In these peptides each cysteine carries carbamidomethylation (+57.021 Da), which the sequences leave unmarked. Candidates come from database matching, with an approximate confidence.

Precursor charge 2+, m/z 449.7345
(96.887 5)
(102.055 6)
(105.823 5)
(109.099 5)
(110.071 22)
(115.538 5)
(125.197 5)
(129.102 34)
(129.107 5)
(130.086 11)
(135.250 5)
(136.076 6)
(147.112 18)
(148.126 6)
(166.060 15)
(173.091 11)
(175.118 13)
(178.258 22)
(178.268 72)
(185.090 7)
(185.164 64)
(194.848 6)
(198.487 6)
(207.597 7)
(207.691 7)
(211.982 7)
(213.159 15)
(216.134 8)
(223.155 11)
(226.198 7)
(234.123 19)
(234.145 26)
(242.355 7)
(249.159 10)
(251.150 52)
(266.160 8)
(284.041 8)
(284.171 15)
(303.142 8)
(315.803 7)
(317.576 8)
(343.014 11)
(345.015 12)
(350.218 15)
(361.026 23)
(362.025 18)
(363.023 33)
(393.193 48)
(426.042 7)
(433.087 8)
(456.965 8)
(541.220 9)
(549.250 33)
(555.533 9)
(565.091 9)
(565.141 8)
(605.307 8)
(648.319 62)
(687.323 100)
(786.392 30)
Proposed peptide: LHVGEESK
Estimated confidence: secure, 99%
Alternative assignments: none
Formula: C38H63N11O14; Theoretical neutral mass: 897.4556 Da; Explained intensity: 33%; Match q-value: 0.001; From protein: 1-phosphatidylinositol-5-phosphate 4-kinase (PIP4K2B, A0A8I5NL29); Neutral mass: 897.454 Da; Residues whose order the peaks leave open: G4-E6
Marked peaks: 648.319 = y6, 251.150 = b2, 393.193 = y7++, 129.102 = y1-H2O, 549.250 = y5, 234.145 = y2, 110.071 = immonium H, 147.112 = y1, 350.218 = b3, 223.155 = a2, 130.086 = y1-NH3, 216.134 = y2-H2O, 102.055 = immonium E

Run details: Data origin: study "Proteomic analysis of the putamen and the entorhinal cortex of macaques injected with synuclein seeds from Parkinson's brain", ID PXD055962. Putamen and entorhinal cortex patches lysed in RIPA; 5 µg protein short SDS-PAGE, in-gel trypsin digestion, peptide extraction; label-free LC-MS/MS on Orbitrap Fusion Lumos. Recorded for this sample: organism: Papio (baboon). The peptides come from proteins digested with trypsin. These are HCD spectra acquired on Orbitrap Fusion Lumos.